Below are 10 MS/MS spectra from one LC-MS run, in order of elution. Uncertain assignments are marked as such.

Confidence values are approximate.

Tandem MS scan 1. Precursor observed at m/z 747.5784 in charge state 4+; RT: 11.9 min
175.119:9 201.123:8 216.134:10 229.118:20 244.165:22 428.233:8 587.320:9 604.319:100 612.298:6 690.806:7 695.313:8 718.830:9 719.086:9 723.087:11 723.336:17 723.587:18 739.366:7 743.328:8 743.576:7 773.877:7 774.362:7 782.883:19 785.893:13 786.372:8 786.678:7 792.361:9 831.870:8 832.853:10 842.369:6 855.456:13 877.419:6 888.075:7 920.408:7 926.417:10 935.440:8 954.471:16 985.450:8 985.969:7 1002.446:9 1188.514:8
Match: IDASKNEEDEGHSNSS(+79.97)PRHTEAAAAQR
Posterior probability: 80%
Next best: IDASKNEEDEGHSNS(+79.97)SPRHTEAAAAQR (prob. 5%)
Peak labels, assuming the first:
- y1, 175.119
- y6, 587.320
- y9, 954.471
- y11^2, 604.319
- y15^2, 831.870
- y25^3, 920.408
- b2, 229.118
- b9, 1002.446
- b11, 1188.514
- y4-NH3, 428.233
- y14-H3PO4^2, 739.366
- y15-H3PO4^2, 782.883
- b6-NH3, 612.298
- a2, 201.123
- precursor-H3PO4^4, 723.087
- precursor-NH3^4, 743.328
- int(SK), 216.134
- precursor-H3PO4^4 iso1, 723.336
- precursor-H3PO4^4 iso2, 723.587
- precursor-NH3^4 iso1, 743.576

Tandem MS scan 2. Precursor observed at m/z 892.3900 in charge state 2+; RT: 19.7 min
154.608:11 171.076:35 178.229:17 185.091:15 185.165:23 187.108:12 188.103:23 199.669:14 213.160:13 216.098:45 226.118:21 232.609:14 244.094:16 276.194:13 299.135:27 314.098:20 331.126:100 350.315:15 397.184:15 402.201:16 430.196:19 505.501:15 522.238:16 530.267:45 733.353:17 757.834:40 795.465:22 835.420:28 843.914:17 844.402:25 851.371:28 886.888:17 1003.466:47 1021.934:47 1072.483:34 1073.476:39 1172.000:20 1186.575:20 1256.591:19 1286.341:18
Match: SQDVAIS(+79.97)PQQQQC(+57.02)SK
Posterior probability: 90%
Molecular formula: C68H115N22O30PS
Share of listed intensity explained: 34%
Peak labels:
- y4, 522.238
- y8, 1003.466
- b2, 216.098
- b3, 331.126
- b4, 430.196
- y9-H3PO4, 1072.483
- y11-H3PO4, 1256.591
- b3-NH3, 314.098
- a2, 188.103
- a4, 402.201

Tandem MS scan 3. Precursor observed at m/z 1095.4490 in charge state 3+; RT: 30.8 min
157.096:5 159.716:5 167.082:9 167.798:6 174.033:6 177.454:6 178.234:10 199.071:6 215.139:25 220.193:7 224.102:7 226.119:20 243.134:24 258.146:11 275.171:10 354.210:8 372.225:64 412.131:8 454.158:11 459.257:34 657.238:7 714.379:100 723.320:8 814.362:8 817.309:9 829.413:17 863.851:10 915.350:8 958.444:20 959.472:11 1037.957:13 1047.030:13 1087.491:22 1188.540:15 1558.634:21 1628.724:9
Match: ELVGDTGSQEGDNEQPS(+79.97)GSETEEDPSASPQK
Posterior probability: 45%
Next best: ELVGDTGSQEGDNEQPSGS(+79.97)ETEEDPSASPQK (prob. 30%); ELVGDTGS(+79.97)QEGDNEQPSGSETEEDPSASPQK (prob. 5%)
Peak labels, assuming the first:
- y2, 275.171
- y3, 372.225
- y4, 459.257
- y7, 714.379
- y8, 829.413
- y9, 958.444
- y10, 1087.491
- y11, 1188.540
- b2, 243.134
- y2-NH3, 258.146
- y16-H3PO4^2, 814.362
- a2, 215.139
- int(VG), 157.096
- int(QP), 226.119

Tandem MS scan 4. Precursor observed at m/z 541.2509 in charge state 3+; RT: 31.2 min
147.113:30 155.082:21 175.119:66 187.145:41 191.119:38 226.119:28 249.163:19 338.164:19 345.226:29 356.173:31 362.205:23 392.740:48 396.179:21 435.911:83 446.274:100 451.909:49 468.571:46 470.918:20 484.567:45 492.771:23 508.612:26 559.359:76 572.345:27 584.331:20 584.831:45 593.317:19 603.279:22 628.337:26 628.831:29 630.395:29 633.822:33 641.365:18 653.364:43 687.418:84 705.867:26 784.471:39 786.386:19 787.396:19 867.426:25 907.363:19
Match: GSHS(+79.97)QSSSPGALTLGR
Posterior probability: 25%
Next best: GSHSQSSS(+79.97)PGALTLGR (prob. 20%); GS(+79.97)HSQSSSPGALTLGR (prob. 20%); GSHSQS(+79.97)SSPGALTLGR (prob. 15%)
Peak labels, assuming the first:
- y1, 175.119
- y3, 345.226
- y4, 446.274
- y5, 559.359
- y6, 630.395
- y7, 687.418
- y8, 784.471
- y8^2, 392.740
- int(PGA), 226.119

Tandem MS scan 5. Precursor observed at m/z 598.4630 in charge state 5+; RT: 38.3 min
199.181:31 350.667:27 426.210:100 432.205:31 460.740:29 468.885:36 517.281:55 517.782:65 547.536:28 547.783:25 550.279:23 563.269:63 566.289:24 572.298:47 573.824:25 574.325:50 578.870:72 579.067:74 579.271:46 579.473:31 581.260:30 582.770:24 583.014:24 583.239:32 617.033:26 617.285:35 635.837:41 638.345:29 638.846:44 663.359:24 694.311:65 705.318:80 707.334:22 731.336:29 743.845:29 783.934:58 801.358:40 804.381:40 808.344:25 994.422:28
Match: RGPDHHFS(+79.97)GSTKDVSEETHVC(+57.02)LPC(+57.02)R
Posterior probability: 50%
Next best: RGPDHHFSGS(+79.97)TKDVSEETHVC(+57.02)LPC(+57.02)R (prob. 30%); RGPDHHFSGST(+79.97)KDVSEETHVC(+57.02)LPC(+57.02)R (prob. 10%)
Peak labels, assuming the first:
- y3, 432.205
- y5, 705.318
- y6, 804.381
- y12^2, 743.845
- b4, 426.210
- b5, 563.269
- b6^2, 350.667
- b12^2, 694.311
- b14^2, 801.358
- b11-H3PO4^2, 581.260
- precursor-H3PO4^5, 578.870
- precursor-H3PO4^5 iso1, 579.067
- precursor-H3PO4^5 iso2, 579.271
- precursor-H3PO4^5 iso3, 579.473

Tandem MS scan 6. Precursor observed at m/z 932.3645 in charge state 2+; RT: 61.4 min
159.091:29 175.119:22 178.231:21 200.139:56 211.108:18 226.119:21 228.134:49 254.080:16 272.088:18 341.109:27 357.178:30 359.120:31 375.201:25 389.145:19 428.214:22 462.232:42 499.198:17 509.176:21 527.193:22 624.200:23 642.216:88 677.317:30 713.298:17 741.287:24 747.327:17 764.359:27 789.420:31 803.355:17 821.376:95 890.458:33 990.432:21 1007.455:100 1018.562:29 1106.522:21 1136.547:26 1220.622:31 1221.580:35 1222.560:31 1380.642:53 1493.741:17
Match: SSDS(+79.97)WDVWGSGSASNNK
Posterior probability: 50%
Next best: S(+79.97)SDSWDVWGSGSASNNK (prob. 25%); SS(+79.97)DSWDVWGSGSASNNK (prob. 20%)
Peak labels, assuming the first:
- y3, 375.201
- y4, 462.232
- y7, 677.317
- y8, 764.359
- y9, 821.376
- y10, 1007.455
- y11, 1106.522
- y8-NH3, 747.327
- y9-H2O, 803.355
- y10-NH3, 990.432
- b3-H2O, 272.088
- b4-H3PO4, 359.120
- immonium W, 159.091
Likely also present: NLEAVETLGSTSTIC(+57.02)SDKTGTLTQNR [z=3] - y1 175.119, b2 228.134, b3 357.178, b4 428.214, y7 789.420, y9 1018.562, y11 1220.622, y13 1493.741

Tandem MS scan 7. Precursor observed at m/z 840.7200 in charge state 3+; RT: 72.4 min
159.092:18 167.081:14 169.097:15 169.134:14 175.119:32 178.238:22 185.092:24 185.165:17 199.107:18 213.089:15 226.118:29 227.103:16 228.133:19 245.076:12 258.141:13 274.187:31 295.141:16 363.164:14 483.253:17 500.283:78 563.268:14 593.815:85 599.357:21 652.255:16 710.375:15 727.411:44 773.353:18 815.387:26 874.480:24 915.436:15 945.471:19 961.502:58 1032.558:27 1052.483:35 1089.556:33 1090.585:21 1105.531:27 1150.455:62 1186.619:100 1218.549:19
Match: VVTTHS(+79.97)SGWDPSPGASFQVPEVR
Posterior probability: 25%
Next best: VVTTHSS(+79.97)GWDPSPGASFQVPEVR (prob. 25%); VVT(+79.97)THSSGWDPSPGASFQVPEVR (prob. 20%); VVTT(+79.97)HSSGWDPSPGASFQVPEVR (prob. 15%)
Peak labels, assuming the first:
- y1, 175.119
- y2, 274.187
- y4, 500.283
- y5, 599.357
- y6, 727.411
- y7, 874.480
- y8, 961.502
- y9, 1032.558
- y10, 1089.556
- y11, 1186.619
- y11^2, 593.815
- b10, 1150.455
- y4-NH3, 483.253
- y6-NH3, 710.375
- b10-H3PO4, 1052.483
- int(PS-H2O), 167.081
- int(PS), 185.092
- int(PE-CO), 199.107
- int(DP), 213.089
- int(PGA), 226.118
- int(PE), 227.103
- int(QV), 228.133
- int(SFQ), 363.164
- immonium W, 159.092

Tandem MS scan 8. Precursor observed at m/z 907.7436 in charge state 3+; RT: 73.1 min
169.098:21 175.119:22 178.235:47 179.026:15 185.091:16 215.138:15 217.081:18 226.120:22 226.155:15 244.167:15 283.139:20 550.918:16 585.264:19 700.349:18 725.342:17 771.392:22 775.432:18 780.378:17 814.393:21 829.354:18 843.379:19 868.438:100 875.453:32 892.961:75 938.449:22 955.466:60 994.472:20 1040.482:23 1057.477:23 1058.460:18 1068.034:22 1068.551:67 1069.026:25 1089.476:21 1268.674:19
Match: SPC(+57.02)GSPGQS(+79.97)PPTGYSILSPAHFSGPR
Posterior probability: 70%
Next best: SPC(+57.02)GSPGQSPPT(+79.97)GYSILSPAHFSGPR (prob. 10%); SPC(+57.02)GS(+79.97)PGQSPPTGYSILSPAHFSGPR (prob. 5%)
Peak labels, assuming the first:
- y1, 175.119
- y6, 700.349
- y7, 771.392
- y8, 868.438
- y9, 955.466
- y10, 1068.551
- y12, 1268.674
- b2, 185.091
- y9-NH3, 938.449
- y21-H3PO4^2, 1068.034
- int(PGQ), 283.139

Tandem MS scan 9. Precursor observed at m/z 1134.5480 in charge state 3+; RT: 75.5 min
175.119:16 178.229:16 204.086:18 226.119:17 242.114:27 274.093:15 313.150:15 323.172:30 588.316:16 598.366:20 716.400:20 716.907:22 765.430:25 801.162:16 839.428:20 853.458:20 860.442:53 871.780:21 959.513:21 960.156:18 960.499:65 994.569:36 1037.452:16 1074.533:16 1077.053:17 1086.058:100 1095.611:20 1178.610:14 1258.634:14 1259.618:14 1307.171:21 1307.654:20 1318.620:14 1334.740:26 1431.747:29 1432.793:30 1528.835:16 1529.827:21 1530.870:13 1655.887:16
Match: SPGAFDMSGVGGSLAESVGS(+79.97)PPPAATPTPTPPTRK
Posterior probability: 35%
Next best: SPGAFDMS(+79.97)GVGGSLAESVGSPPPAATPTPTPPTRK (prob. 10%); SPGAFDMSGVGGSLAES(+79.97)VGSPPPAATPTPTPPTRK (prob. 10%); SPGAFDMSGVGGS(+79.97)LAESVGSPPPAATPTPTPPTRK (prob. 5%)
Peak labels, assuming the first:
- y5, 598.366
- y9, 994.569
- y10, 1095.611
- y13, 1334.740
- y14^2, 716.400
- y15, 1528.835
- b3, 242.114
- b4, 313.150
- y16-H2O^2, 839.428
- int(PGA), 226.119
- y14^2 iso1, 716.907
- y15 iso1, 1529.827

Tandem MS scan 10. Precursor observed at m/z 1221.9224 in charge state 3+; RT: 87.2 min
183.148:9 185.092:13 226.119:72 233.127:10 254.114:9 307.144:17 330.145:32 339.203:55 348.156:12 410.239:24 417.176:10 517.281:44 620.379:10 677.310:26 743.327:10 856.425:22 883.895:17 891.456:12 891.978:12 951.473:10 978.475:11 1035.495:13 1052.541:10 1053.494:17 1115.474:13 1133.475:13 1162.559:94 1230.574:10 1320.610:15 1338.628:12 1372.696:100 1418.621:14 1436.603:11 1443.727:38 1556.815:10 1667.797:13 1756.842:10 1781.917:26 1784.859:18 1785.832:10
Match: SPSVS(+79.97)PDRGSTPTSPYSVPQIAPLPSSTLC(+57.02)PIC(+57.02)K
Posterior probability: 60%
Next best: SPS(+79.97)VSPDRGSTPTSPYSVPQIAPLPSSTLC(+57.02)PIC(+57.02)K (prob. 10%); SPSVSPDRGST(+79.97)PTSPYSVPQIAPLPSSTLC(+57.02)PIC(+57.02)K (prob. 5%)
Peak labels, assuming the first:
- y2, 307.144
- y4, 517.281
- y5, 677.310
- y8, 978.475
- y10, 1162.559
- y12, 1372.696
- y13, 1443.727
- y14, 1556.815
- y16, 1781.917
- b2, 185.092
- b14, 1436.603
- b3-H2O, 254.114
- b11-H3PO4, 1053.494
- b14-H3PO4, 1338.628
- b18-H3PO4, 1784.859
- int(PQ), 226.119
- int(SPY-H2O), 330.145
- int(PQI), 339.203
- int(SPY), 348.156
- int(PQIA), 410.239
- int(PQIAPL), 620.379

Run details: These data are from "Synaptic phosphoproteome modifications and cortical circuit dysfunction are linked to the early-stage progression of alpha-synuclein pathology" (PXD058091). In terms of species, the sample is from Mus musculus. Mice were injected in the cortex or striatum with mouse alpha-synuclein preformed fibrils (PFFs) or monomeric alpha-synuclein as control to model early synucleinopathy. Phosphoproteomics of sensorimotor cortex homogenates 3 months post-injection compares PFF- versus monomer-injected animals for each injection site. Proteolysis was carried out with trypsin. The fragmentation method was HCD, and the measurements were made on Orbitrap Fusion Lumos.